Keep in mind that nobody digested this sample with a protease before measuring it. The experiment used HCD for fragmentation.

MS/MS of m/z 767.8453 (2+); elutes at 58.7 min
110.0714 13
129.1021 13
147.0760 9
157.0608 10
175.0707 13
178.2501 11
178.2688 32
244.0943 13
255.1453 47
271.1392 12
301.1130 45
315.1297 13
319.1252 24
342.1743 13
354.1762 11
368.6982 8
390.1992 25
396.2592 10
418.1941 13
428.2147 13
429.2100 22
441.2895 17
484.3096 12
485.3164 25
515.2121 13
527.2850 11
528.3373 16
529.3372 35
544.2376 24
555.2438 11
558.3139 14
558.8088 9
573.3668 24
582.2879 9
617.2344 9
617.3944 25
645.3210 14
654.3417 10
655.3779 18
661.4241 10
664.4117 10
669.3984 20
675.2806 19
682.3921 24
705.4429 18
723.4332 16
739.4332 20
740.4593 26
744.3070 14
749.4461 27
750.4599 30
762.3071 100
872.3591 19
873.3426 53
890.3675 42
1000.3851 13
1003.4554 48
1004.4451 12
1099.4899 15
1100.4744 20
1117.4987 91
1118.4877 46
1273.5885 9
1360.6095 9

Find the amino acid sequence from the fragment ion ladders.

In neutral form, the 2+ precursor at m/z 767.8453 has a mass of 1533.676 Da.

Starting from water plus a proton (19.018), the y series reads from the C-terminus:
y2 255.1453: +236.1275 = a gap consistent with H + V
y3 342.1743: +87.0290 = S
y4 429.2100: +87.0357 = S
y5 544.2376: +115.0276 = D
y6 675.2806: +131.0430 = M
y7 762.3071: +87.0265 = S
y8 890.3675: +128.0604 = Q
y9 1003.4554: +113.0879 = L/I
y10 1117.4987: +114.0433 = N
y? 1273.5885: +156.0898 = a gap consistent with R, or G + V
y? 1360.6095: +87.0210 = S
Last y ion to MH+: 174.07 = tentatively S + S

b ions in order from the N-terminus, measured from a proton (1.007):
b2 175.0707: +174.0634 = a gap consistent with A + C, or S + S
b4 319.1252: +144.0545 = a gap consistent with G + S
b5 418.1941: +99.0689 = V
b7 645.3210: +227.1269 = a gap consistent with A + R, or L/I + N, or Q + V

From b 319.1252, y 1273.5885 and the neutral mass: 57.02 = G

The steps fix {174.0634}SGVNLQSMDSS{236.1275}, where a mass stands for residues that they leave open. Any L could be I.

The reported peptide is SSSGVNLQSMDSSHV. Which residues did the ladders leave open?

The gap of 174.0634 is SS, calculated 174.064.
The gap of 236.1275 is HV, calculated 236.127.
Calculated mass 1533.673 Da; observed 1533.676 Da.

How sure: 0.99
Ion assignments:
110.0714	immonium H
147.0760	a(2)
157.0608	b(2)-H2O
175.0707	b(2)
244.0943	b(3)-H2O
255.1453	y(2)
271.1392	internal GVN
301.1130	b(4)-H2O
319.1252	b(4)
342.1743	y(3)
390.1992	a(5)
418.1941	b(5)
429.2100	y(4)
515.2121	b(6)-NH3
544.2376	y(5)
645.3210	b(7)
675.2806	y(6)
744.3070	y(7)-H2O
762.3071	y(7)
872.3591	y(8)-H2O
873.3426	y(8)-NH3
890.3675	y(8)
1003.4554	y(9)
1099.4899	y(10)-H2O
1100.4744	y(10)-NH3
1117.4987	y(10)
1273.5885	y(12)
1360.6095	y(13)